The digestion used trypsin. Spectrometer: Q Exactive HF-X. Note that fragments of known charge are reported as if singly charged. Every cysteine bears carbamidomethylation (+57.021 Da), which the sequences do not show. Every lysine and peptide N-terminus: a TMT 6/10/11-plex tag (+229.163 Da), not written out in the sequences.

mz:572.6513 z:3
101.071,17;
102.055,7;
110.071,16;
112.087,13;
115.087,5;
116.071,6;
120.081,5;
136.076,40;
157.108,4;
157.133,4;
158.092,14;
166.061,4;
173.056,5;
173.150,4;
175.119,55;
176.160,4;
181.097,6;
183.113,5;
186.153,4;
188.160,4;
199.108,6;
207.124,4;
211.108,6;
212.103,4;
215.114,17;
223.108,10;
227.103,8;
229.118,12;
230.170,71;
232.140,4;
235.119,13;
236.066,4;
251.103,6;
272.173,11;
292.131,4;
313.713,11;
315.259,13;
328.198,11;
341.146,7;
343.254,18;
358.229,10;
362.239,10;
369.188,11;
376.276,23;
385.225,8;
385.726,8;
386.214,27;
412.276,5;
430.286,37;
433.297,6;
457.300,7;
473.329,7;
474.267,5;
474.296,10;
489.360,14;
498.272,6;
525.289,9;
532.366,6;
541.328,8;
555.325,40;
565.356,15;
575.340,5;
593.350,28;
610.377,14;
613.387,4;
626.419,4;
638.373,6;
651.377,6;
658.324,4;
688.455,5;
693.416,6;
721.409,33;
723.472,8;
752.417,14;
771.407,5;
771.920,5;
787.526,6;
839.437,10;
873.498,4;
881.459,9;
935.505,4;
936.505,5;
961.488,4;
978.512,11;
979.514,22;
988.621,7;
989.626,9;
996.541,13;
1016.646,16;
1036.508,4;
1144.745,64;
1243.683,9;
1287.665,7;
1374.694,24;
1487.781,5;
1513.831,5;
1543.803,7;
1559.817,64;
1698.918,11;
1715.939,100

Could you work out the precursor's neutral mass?
1714.932 Da = 3 × (m/z − 1.00728).

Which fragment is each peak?
m/z 175.119: y1+
m/z 386.214: y3+
m/z 385.225: y6++
m/z 498.272: y8++
m/z 343.254: b1+
m/z 430.286: b2+
m/z 593.350: b3+
m/z 721.409: b4+
m/z 157.108: y1-H2O+
m/z 158.092: y1-NH3+
m/z 369.188: y3-NH3+
m/z 525.289: y4-NH3+
m/z 638.373: y5-NH3+
m/z 752.417: y6-NH3+
m/z 881.459: y7-NH3+
m/z 978.512: y8-NH3+
m/z 412.276: b2-H2O+
m/z 575.340: b3-H2O+
m/z 315.259: a1+
m/z 565.356: a3+
m/z 693.416: a4+
m/z 1715.939: precursor+
m/z 341.146: int PEN
m/z 101.071: imm. Q
m/z 102.055: imm. E
m/z 112.087: imm. R-NH3
m/z 136.076: imm. Y
m/z 230.170: intact tag

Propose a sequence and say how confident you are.
ISYQPENIRPNR, probability 99%

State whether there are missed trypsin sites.
Zero missed sites.

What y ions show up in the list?
y1, y3, y6 and y8.

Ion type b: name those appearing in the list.
b1, b2, b3 and b4.

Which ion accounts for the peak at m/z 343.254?
For m/z 343.254, the assignment is b1+: the first residue (I), charge 1+.